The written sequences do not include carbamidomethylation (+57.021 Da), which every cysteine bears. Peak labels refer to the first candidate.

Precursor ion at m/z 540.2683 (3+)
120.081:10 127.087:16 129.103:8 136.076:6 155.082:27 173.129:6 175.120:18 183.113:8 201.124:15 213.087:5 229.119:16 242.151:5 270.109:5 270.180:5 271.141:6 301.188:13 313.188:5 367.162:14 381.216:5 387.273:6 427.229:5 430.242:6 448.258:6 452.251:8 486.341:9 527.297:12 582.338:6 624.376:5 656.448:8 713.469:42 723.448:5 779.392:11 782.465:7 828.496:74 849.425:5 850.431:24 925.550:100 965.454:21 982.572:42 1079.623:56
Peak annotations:
| m/z | ion |
|---|---|
| 120.081 | imm. F |
| 155.082 | b2-H2O |
| 175.120 | y1 |
| 430.242 | y4 |
| 527.297 | y5 |
Peptide call: TALVFGQMDEPPGTR (60%)

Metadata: The sample was obtained from Streptomyces rimosus subsp. rimosus. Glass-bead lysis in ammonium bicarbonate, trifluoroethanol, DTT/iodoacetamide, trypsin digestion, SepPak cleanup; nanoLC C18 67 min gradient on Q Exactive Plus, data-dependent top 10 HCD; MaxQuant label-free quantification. Cleaved with trypsin. The peak lists were processed by MaxQuant, which moves fragments of known charge to their 1+ m/z.